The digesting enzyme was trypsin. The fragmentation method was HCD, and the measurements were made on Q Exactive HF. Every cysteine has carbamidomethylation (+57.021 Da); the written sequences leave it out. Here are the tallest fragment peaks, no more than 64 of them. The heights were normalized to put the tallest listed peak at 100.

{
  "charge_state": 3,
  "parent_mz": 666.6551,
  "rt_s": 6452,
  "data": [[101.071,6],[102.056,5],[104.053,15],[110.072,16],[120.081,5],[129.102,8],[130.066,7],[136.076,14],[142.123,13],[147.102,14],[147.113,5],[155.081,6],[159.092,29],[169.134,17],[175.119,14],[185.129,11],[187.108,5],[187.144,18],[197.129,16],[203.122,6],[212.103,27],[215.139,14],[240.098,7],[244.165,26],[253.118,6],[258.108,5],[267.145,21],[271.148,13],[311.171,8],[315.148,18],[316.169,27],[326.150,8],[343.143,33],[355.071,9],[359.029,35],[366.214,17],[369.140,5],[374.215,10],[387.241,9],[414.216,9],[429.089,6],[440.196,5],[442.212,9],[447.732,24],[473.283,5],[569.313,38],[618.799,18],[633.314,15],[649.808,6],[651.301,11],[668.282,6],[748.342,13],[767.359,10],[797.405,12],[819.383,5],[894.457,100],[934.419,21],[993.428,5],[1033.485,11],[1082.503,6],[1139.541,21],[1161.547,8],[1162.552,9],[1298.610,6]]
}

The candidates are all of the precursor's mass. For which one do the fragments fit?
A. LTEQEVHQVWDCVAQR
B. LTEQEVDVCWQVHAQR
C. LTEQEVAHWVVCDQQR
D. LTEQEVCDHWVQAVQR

Answer: A
Count the b and y ions that match: 11 for A, 5 for B, 4 for C and 5 for D.

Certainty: very high
Fragment matches: 175.119 y_1 | 374.215 y_3 | 473.283 y_4 | 633.314 y_5 | 748.342 y_6 | 934.419 y_7 | 1033.485 y_8 | 1161.547 y_9 | 1298.610 y_10 | 649.808 y_10^2+ | 215.139 b_2 | 819.383 y_13-NH3^2+ | 197.129 b_2-H2O | 187.144 a_2 | 414.216 internal QVW | 101.071 imm(Q) | 102.056 imm(E) | 110.072 imm(H) | 159.092 imm(W) | 1162.552 y_9 isotope